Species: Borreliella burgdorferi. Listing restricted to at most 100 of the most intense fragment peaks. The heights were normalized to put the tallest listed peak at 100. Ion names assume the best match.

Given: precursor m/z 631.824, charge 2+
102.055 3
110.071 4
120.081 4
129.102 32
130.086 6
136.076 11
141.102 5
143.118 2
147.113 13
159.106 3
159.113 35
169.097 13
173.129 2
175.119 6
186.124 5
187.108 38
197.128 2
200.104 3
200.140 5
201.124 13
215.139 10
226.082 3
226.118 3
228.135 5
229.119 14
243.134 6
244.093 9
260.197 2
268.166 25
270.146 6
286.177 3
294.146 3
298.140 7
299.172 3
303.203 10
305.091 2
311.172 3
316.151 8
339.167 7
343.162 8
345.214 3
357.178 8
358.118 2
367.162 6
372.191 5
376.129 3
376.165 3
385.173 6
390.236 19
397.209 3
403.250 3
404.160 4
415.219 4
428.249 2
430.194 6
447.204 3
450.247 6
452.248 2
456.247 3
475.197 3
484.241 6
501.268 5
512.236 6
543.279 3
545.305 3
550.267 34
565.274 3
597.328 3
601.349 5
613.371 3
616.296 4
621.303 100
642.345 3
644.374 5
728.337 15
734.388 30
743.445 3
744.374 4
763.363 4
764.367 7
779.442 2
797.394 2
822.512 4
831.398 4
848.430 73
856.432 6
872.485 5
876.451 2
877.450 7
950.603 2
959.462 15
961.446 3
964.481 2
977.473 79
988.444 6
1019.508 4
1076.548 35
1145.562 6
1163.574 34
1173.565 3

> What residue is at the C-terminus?
K (lysine).

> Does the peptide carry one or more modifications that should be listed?
Yes: carbamidomethylation on C8.

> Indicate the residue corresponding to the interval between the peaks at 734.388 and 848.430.
The observed gap, 114.042, agrees with the residue mass of asparagine (N), 114.043.

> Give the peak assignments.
{"y6": 621.303, "y9": 977.473, "y8": 848.430, "b2": 187.108, "y10": 1076.548, "a2": 159.113, "y11": 1163.574, "y5": 550.267, "y1-H2O": 129.102, "y7": 734.388, "b3-H2O": 268.166, "y4": 390.236, "y9-H2O": 959.462, "int(VE)": 229.119, "b2-H2O": 169.097, "y1": 147.113, "int(VE-CO)": 201.124, "y3": 303.203, "int(EN)": 244.093, "int(ENI)": 357.178, "int(SVE)": 316.151, "int(VEN)": 343.162, "int(ENI-H2O)": 339.167, "int(SVE-H2O)": 298.140, "y1-NH3": 130.086, "int(SVEN)": 430.194, "y11-H2O": 1145.562, "b5-NH3": 512.236, "int(NI)": 228.135, "int(NI-CO)": 200.140, "y8-NH3": 831.398, "int(C[Carbamidomethyl]SGV)": 404.160, "b4": 415.219, "int(AC[Carbamidomethyl]SG)": 376.129, "int(NIA)": 299.172, "b4-H2O": 397.209, "imm(E)": 102.055, "b3": 286.177, "int(VENI)": 456.247, "int(EN-H2O)": 226.082, "b6": 642.345, "int(C[Carbamidomethyl]SG)": 305.091}

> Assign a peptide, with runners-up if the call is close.
VSVENIAC[Carbamidomethyl]SGVK, 99%